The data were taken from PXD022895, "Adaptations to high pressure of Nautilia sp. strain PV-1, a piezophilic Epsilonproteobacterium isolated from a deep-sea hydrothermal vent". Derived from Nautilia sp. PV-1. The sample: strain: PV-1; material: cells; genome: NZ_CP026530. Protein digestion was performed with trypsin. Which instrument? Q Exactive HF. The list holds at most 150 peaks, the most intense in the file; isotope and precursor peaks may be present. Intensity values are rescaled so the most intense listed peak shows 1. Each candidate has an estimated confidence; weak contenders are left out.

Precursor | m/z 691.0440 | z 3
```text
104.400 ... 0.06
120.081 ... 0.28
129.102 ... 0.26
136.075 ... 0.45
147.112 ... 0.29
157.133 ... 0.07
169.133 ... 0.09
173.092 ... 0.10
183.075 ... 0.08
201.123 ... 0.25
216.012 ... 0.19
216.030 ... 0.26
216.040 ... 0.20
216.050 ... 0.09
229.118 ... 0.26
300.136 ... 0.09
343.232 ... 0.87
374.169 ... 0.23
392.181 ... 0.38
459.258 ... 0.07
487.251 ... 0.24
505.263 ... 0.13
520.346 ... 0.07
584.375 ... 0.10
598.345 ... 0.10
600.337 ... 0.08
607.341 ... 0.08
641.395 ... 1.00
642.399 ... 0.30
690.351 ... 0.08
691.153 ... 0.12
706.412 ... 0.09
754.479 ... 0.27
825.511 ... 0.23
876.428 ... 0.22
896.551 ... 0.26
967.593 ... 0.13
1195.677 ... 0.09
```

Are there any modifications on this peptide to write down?
No.

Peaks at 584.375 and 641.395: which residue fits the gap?
Observed difference: 57.020. Matching residue: glycine (G). Residue mass: 57.021.

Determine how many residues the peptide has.
Residue count: 20.

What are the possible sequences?
EVYLIEEPMAAAIGAGLPVK, probability 99%

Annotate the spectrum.
641.395 y7; 343.232 y3; 136.075 Imm-Y; 392.181 b3; 642.399 y7 isotope; 147.112 y1; 754.479 y8; 896.551 y10; 229.118 b2; 129.102 y1-H2O; 201.123 a2; 487.251 b4-H2O; 374.169 b3-H2O; 825.511 y9; 876.428 b7; 967.593 y11; 505.263 b4; 598.345 y13++; 584.375 y6; 300.136 PMA internal; 1195.677 y13; 600.337 b5-H2O

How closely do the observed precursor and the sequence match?
The m/z calculates to 691.0430, so the error is +1.5 ppm.

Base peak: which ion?
The ion y7 accounts for m/z 641.395: the last 7 residues (GAGLPVK), charge 1+.

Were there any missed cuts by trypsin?
No site was missed.